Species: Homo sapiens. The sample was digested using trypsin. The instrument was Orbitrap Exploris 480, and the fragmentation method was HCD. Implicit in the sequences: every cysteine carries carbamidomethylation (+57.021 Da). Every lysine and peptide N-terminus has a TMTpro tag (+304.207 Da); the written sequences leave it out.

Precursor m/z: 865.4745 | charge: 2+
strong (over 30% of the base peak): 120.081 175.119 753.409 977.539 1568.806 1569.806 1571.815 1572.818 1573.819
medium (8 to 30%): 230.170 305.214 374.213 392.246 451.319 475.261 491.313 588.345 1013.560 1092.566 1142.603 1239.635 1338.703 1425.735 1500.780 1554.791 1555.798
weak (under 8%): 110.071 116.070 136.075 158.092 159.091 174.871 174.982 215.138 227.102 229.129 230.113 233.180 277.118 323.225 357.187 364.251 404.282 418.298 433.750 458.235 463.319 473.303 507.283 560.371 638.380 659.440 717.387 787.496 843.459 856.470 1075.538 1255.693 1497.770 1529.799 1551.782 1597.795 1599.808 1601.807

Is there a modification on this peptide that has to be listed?
No reportable modification.

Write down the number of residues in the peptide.
Residues: 13.

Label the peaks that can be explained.
175.119,y1
374.213,y4
475.261,y5
588.345,y6
717.387,y7
977.539,y9
1092.566,y10
1239.635,y11
1338.703,y12
392.246,b1
491.313,b2
638.380,b3
753.409,b4
1013.560,b6
1142.603,b7
1255.693,b8
158.092,y1-NH3
229.129,y2-NH3
357.187,y4-NH3
458.235,y5-NH3
1075.538,y10-NH3
473.303,b2-H2O
364.251,a1
463.319,a2
856.470,prec-H2O++
215.138,int(LT)
230.113,int(TGA)
277.118,int(FE)
120.081,Imm-F
305.214,cleaved tag

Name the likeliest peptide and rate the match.
SVFDIFELTGAAR (firm, 99%)

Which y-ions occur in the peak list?
y1, y4, y5, y6, y7, y9, y10, y11 and y12.

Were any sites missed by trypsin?
None present.

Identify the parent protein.
Thrombospondin-1 (THBS1, P07996), residues 29 to 41.

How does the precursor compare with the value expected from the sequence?
Against the calculated m/z of 865.4758, the error is -1.5 ppm.